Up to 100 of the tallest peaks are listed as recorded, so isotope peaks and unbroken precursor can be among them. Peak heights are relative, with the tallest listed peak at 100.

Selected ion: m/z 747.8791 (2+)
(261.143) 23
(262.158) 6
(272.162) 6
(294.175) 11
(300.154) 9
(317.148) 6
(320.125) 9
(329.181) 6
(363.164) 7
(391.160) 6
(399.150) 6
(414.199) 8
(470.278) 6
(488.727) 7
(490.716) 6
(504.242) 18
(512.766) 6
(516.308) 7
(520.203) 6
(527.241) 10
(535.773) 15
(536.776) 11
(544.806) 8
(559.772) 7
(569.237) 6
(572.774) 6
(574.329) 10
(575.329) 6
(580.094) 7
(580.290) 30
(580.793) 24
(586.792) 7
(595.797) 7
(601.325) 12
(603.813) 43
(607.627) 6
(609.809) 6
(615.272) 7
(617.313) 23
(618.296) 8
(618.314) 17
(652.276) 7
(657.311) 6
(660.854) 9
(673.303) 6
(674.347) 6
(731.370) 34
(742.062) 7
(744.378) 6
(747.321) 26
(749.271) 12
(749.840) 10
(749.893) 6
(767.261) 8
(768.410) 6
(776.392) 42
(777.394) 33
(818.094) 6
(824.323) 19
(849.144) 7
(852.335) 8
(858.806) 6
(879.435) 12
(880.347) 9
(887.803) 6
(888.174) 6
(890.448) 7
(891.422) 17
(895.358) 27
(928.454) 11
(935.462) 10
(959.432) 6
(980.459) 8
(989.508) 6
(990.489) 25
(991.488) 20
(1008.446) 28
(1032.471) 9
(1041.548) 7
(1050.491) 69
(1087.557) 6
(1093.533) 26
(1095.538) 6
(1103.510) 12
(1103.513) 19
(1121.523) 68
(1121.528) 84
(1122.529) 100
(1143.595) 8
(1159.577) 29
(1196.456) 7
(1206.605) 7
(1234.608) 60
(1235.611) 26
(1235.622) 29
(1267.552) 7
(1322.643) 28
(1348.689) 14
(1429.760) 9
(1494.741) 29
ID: LLKC(cam)SEFGDAIIE (near certain)
Calculated monoisotopic mass: 1493.7436 Da
Error: +0.0 ppm
Bond coverage: 8 of 12
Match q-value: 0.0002
Precursor neutral mass: 1493.744 Da
Specificity: one end was not made by the enzyme
Residues the ladder does not order: L1-C4, S5-E6
Peaks accounted for:
y2+ +IE	261.143
y6+	617.313
y9+ +SEF	980.459
b6+	731.370
b8+ +FG	935.462
b9+ +D	1050.491
b10+ +A	1121.528
b11+ +I	1234.608
b12++ +I	674.347
b9-H2O+	1032.471
b10-H2O+	1103.513
a10+	1093.533
precursor+	1494.741
int DAI	300.154
int FGD	320.125
int FGDA	391.160
y6+ M+1	618.314
b10+ M+1	1122.529
b11+ M+1	1235.611
b11+ M+1	1235.622

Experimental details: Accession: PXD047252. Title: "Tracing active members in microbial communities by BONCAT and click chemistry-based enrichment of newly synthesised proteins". Species listed for the study: Saccharomyces cerevisiae and Escherichia coli str. K-12 substr. W3110. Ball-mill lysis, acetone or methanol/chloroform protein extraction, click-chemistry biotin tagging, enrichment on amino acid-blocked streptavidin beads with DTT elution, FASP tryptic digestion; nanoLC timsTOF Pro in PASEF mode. Conditions of this sample: extract: newly synthesised protein eluate (amino acid-blocked streptavidin beads). Digestion protease: trypsin. Acquisition instrument: Bruker Daltonics timsTOF series.